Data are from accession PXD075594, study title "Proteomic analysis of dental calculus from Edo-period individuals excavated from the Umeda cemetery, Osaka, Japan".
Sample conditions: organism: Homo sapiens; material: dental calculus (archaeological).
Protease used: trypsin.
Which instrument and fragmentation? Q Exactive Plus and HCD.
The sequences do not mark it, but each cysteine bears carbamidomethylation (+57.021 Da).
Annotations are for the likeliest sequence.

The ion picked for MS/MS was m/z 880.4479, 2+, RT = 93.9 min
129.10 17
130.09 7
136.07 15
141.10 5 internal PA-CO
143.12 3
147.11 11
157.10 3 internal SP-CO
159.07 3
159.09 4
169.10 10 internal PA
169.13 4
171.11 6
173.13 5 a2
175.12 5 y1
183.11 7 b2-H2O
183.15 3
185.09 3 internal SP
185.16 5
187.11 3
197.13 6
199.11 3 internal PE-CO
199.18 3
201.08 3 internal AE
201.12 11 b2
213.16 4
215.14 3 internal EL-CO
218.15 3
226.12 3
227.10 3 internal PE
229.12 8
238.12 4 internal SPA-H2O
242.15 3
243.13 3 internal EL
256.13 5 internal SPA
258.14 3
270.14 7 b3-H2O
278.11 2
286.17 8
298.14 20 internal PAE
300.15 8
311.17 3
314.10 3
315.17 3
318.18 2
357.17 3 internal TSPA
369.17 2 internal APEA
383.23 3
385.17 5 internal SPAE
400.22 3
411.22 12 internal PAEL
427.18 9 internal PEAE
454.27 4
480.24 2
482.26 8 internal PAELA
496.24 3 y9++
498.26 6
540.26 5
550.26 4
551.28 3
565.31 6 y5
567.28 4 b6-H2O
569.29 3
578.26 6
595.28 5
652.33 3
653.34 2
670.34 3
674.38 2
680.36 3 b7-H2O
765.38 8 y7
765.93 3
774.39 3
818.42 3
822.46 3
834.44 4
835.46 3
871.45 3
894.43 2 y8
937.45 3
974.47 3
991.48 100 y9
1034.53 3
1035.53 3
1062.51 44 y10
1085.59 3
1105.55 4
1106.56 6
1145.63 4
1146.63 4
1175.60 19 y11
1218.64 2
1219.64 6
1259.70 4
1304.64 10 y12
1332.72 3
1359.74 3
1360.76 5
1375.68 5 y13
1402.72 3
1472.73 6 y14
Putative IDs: {"VTSPAELAPEAEAFTAR": 0.99}
Theoretical neutral mass: 1758.8788 Da | Matched intensity: 56% | Bonds covered: 11 of 16 | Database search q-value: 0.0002